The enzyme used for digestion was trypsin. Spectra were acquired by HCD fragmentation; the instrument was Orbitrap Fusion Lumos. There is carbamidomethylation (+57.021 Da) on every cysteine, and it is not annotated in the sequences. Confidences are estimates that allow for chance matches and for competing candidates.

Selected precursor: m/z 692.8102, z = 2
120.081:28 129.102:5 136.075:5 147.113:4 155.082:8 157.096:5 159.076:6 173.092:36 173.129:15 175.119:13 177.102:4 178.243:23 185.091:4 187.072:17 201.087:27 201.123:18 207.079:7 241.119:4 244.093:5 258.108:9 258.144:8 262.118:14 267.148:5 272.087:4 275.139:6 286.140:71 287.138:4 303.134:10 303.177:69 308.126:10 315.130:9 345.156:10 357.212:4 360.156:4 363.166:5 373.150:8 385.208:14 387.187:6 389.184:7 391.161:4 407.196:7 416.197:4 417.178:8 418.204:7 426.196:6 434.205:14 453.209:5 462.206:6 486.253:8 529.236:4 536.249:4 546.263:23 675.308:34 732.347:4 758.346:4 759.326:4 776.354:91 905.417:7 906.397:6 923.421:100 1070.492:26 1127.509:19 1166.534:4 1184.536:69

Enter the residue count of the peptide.
Its length is 12 residues.

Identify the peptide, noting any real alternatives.
1) AEGGFFTEQDQR (0.99)

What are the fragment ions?
Imm-F at 120.081; internal EG-CO at 159.076; a2+ at 173.092; y1+ at 175.119; internal EG at 187.072; b2+ at 201.087; internal QD at 244.093; b3+ at 258.108; internal GGF at 262.118; y2+ at 303.177; b4+ at 315.130; internal EGGF at 391.161; y3+ at 418.204; y7-H2O++ at 453.209; y4-NH3+ at 529.236; y4+ at 546.263; y5+ at 675.308; y6-H2O+ at 758.346; y6-NH3+ at 759.326; y6+ at 776.354; y7-H2O+ at 905.417; y7-NH3+ at 906.397; y7+ at 923.421; y8+ at 1070.492; y9+ at 1127.509; y10-H2O+ at 1166.534; y10+ at 1184.536

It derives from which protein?
Uncharacterized protein (Moth_1642, Q2RHZ5), residues 66 to 77; it is shared, with other genes numbering 1.